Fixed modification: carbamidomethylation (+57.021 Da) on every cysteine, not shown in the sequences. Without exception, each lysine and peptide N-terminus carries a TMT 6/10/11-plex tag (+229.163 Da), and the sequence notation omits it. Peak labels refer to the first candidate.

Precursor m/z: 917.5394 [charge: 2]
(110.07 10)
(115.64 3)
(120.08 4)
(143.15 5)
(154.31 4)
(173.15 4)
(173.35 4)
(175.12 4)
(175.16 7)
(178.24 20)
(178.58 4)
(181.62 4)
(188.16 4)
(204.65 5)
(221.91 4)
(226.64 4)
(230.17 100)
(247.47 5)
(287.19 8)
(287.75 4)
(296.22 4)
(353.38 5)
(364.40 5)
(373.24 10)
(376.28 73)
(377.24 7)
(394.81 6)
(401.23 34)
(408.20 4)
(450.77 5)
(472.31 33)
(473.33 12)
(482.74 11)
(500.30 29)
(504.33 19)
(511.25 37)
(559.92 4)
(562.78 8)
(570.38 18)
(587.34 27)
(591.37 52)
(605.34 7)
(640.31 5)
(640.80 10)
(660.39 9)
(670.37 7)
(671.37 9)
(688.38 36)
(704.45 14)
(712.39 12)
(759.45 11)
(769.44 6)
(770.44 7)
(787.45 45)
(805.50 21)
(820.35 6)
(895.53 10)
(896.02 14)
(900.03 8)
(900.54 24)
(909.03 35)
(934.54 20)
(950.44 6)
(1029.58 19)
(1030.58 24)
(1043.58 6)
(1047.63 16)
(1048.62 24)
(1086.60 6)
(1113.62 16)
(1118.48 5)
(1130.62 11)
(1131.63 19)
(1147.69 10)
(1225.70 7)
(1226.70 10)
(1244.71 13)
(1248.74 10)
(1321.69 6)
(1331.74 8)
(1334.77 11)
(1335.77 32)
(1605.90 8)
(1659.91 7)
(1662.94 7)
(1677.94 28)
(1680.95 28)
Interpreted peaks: y1 at 376.28, y2 at 504.33, y3 at 591.37, y4 at 704.45, y5 at 805.50, y6 at 934.54, y7 at 1047.63, y10 at 1334.77, b1 at 287.19, b2 at 401.23, b3 at 500.30, b4 at 587.34, b5 at 688.38, b6 at 787.45, b7 at 900.54, b8 at 1029.58, b9 at 1130.62, b5-H2O at 670.37, b6-H2O at 769.44, b10-H2O at 1225.70, a2 at 373.24, a3 at 472.31, a5 at 660.39, a6 at 759.45, parent-NH3++ at 909.03, intact tag at 230.17, b8 isotope at 1030.58, b10-H2O isotope at 1226.70
Assignment: GNVSTVIETISQK
Probability correct: 99%
Modified residues: only the fixed ones
Chemical formula: C74[13C]8H142N18[15N]2O26
Precursor error: +1.6 ppm
Protein: Acyl-CoA dehydrogenase family member 9 (ACAD9, A0ABI7WV24)
Species: Felis catus
Stretches of unproven order: none

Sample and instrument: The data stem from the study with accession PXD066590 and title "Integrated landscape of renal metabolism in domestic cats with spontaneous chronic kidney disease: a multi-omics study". Source organism: Felis catus. The sample: material: kidney medulla. The proteins underwent trypsin digestion. Acquisition was done on Orbitrap Fusion Lumos.